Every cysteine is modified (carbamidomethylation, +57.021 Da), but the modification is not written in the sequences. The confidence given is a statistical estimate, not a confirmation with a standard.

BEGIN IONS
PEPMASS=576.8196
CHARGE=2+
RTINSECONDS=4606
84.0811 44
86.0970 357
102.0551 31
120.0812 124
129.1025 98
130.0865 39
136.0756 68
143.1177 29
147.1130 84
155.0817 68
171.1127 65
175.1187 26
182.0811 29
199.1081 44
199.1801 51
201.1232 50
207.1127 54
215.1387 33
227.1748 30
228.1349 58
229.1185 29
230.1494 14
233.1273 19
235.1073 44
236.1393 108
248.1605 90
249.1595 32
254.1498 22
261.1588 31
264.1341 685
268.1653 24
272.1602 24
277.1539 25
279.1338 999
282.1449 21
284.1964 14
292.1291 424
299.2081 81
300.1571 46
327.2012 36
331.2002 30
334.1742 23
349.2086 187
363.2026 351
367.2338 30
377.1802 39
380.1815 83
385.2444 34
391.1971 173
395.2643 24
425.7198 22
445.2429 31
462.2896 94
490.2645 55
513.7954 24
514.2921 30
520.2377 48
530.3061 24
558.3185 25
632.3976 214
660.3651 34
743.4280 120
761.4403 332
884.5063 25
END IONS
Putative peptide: LGGVYLGLTPY [0.99]
Modified residues: none
Chemical formula: C56H85N11O15
Mass error: +1.7 ppm
Cleavages seen: 8 of 10
Species: Psylliodes chrysocephalus
Neutral mass: 1151.625 Da
Order not fixed by the main ion series: L1-G2, L6-G7
Interpreted peaks:
86.10 L/I immonium
136.08 Y immonium
143.12 a2
171.11 b2
182.08 y1
228.13 b3
254.15 internal-GLT-H2O
272.16 internal-GLT
279.13 y2
284.20 internal-LGL
299.21 a4
327.20 b4
334.17 internal-YLG
377.18 internal-GGVY
380.18 y3
385.24 internal-LGLT
490.26 b5
660.37 b7

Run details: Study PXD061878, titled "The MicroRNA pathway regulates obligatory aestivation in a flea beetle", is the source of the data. Sample species: Psylliodes chrysocephalus. Experimental condition: material: whole body, adult females (pool of 4). Enzyme used for proteolysis: trypsin. For these measurements the instrument was Q Exactive and fragmentation was done by HCD.